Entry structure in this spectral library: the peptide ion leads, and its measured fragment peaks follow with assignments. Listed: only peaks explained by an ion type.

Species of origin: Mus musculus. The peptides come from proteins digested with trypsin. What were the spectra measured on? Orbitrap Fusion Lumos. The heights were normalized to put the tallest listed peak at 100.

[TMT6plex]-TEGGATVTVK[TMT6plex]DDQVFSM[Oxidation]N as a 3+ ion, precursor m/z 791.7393
120.0806:20 immonium F
216.0977:12 y(2)-CH4SO
230.1699:44 whole tag
280.0960:30 y(2)
367.1279:22 y(3)
460.2604:11 b(2)
514.1959:9 y(4)
574.3022:9 b(4)
645.3408:16 b(5)
701.9189:19 b(10)^2+
728.3782:9 b(6)-H2O
746.3875:23 b(6)
759.4318:19 b(11)^2+
816.9454:63 b(12)^2+
817.4476:75 b(12)^2+ isotope
845.4575:12 b(7)
880.9749:68 b(13)^2+
881.4761:100 b(13)^2+ isotope
930.5093:38 b(14)^2+
931.0105:57 b(14)^2+ isotope
1004.0423:11 b(15)^2+
1039.0541:17 b(16)-NH3^2+
Probability: 99%

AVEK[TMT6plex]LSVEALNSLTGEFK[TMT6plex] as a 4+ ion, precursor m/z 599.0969
102.0547:11 immonium E
120.0804:20 immonium F
159.0760:16 internal-TG
187.0708:7 internal-GE
201.0865:15 internal-EA
230.1696:23 whole tag
262.1751:10 y(2)^2+
270.1078:8 internal-TGE-H2O
288.1185:8 internal-TGE
376.2750:75 y(1)
376.7462:7 b(5)-H2O^2+
387.1863:6 internal-SVEA
523.3431:100 y(2)
543.3229:6 b(8)^2+
569.8354:7 b(9)-H2O^2+
578.8414:19 b(9)^2+
634.3745:7 y(3)-H2O
635.3837:14 b(10)^2+
652.3860:23 y(3)
657.4119:17 b(4)
683.8940:6 b(11)-NH3^2+
692.4047:15 b(11)^2+
709.4071:65 y(4)
726.9154:13 b(12)-H2O^2+
727.4130:14 b(12)-NH3^2+
735.9210:17 b(12)^2+
770.4969:9 b(5)
810.4542:54 y(5)
Probability: 99%

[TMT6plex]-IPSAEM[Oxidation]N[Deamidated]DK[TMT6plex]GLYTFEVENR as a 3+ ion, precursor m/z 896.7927
102.0547:5 immonium E
120.0805:5 immonium F
175.1185:15 y(1)
230.1697:100 whole tag
289.1614:15 y(2)
315.2590:43 a(1)
343.2538:52 b(1)
517.2722:9 y(4)
792.9316:18 y(11)^2+
793.4324:22 y(11)^2+ isotope
850.4449:27 y(12)^2+
850.9457:32 y(12)^2+ isotope
875.4568:28 precursor-CH4SO^3+
875.7910:76 precursor-CH4SO^3+ isotope
907.9572:7 y(13)^2+
908.4590:8 y(13)^2+ isotope
925.4835:10 b(7)-CH4SO
1057.4904:4 y(8)
1141.5585:23 y(18)-CH4SO^2+
1142.0601:45 y(18)-CH4SO^2+ isotope
1173.5580:8 y(18)^2+
1174.0591:13 y(18)^2+ isotope
1227.5994:6 y(10)
Probability: 95%

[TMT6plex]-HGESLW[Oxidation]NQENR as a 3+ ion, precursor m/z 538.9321
175.1187:12 y(1)
184.1179:8 b(1)^2+
212.6286:8 b(2)^2+
230.1699:17 whole tag
277.1500:33 b(3)^2+
289.1617:27 y(2)
311.6608:42 b(4)-H2O^2+
320.6660:46 b(4)^2+
367.2288:24 b(1)
418.2041:18 y(3)
422.6880:25 y(6)-H2O^2+
424.2501:12 b(2)
525.2978:10 a(3)
529.2360:11 y(4)-NH3
546.2623:31 y(4)
553.2925:46 b(3)
612.3297:16 a(4)
622.3141:43 b(4)-H2O
640.3247:100 b(4)
643.2788:29 y(5)-NH3
660.3053:88 y(5)
725.4138:25 a(5)
735.3980:10 b(5)-H2O
753.4084:34 b(5)
844.3683:29 y(6)-H2O
845.3551:14 y(6)-NH3
862.3787:48 y(6)
Probability: 90%

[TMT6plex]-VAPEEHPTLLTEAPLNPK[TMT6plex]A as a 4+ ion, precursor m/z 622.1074
183.1489:23 internal-PL-CO
211.1438:20 internal-PL
230.1699:42 whole tag
272.6862:30 y(3)^2+
325.1871:35 internal-PLN
447.3126:36 y(2)
544.3653:100 y(3)
545.7899:19 b(8)^2+
593.3269:26 b(9)-H2O^2+
602.3322:32 b(9)^2+
658.4085:18 y(4)
658.8745:39 b(10)^2+
700.3927:45 b(11)-H2O^2+
709.3978:16 b(11)^2+
755.4147:16 b(5)
764.9136:29 b(12)-H2O^2+
773.9192:44 b(12)^2+
800.4328:21 b(13)-H2O^2+
800.9332:26 b(13)-H2O^2+ isotope
809.4379:81 b(13)^2+
892.4716:27 b(6)
Probability: 99%